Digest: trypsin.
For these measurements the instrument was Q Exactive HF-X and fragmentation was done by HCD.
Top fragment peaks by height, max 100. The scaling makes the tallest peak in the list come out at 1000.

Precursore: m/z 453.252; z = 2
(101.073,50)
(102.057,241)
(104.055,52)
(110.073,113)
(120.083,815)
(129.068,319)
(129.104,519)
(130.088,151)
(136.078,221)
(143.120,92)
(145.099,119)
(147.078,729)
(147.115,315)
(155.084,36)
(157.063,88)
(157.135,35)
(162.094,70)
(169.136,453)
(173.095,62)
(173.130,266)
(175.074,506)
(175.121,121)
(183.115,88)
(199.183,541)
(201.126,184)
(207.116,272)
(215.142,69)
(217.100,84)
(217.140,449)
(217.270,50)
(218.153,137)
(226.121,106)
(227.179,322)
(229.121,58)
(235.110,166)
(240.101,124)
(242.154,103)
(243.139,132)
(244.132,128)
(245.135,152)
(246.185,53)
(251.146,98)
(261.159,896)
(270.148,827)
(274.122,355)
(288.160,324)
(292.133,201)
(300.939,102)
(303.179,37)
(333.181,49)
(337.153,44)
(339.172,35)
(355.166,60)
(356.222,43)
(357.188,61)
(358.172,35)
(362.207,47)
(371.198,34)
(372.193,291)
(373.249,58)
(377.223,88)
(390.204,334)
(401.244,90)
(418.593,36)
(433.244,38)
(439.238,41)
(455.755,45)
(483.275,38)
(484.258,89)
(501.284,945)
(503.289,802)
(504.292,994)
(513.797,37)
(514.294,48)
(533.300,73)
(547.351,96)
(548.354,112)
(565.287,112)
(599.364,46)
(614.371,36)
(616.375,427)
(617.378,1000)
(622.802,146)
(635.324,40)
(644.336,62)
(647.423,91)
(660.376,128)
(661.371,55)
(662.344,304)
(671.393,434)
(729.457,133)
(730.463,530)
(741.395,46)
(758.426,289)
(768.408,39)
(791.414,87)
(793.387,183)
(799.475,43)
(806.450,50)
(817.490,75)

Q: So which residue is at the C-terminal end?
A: R (arginine).

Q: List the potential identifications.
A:
1) FSGLPTQR [almost certain]

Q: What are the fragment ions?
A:
m/z 101.07: immonium Q
m/z 120.08: immonium F
m/z 175.12: y(1)
m/z 207.12: a(2)
m/z 217.10: b(2)-18
m/z 235.11: b(2)
m/z 251.15: y(4)^2+
m/z 274.12: b(3)-18
m/z 292.13: b(3)
m/z 303.18: y(2)
m/z 483.28: y(4)-18
m/z 484.26: b(5)-18
m/z 501.28: y(4)
m/z 614.37: y(5)
m/z 671.39: y(6)
m/z 741.40: y(7)-17
m/z 758.43: y(7)

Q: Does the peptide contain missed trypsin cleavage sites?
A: Zero missed sites.

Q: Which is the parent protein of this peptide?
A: L-lactate dehydrogenase (ldh, A0AAW9JV33, Carnobacterium maltaromaticum), residues 137 to 144.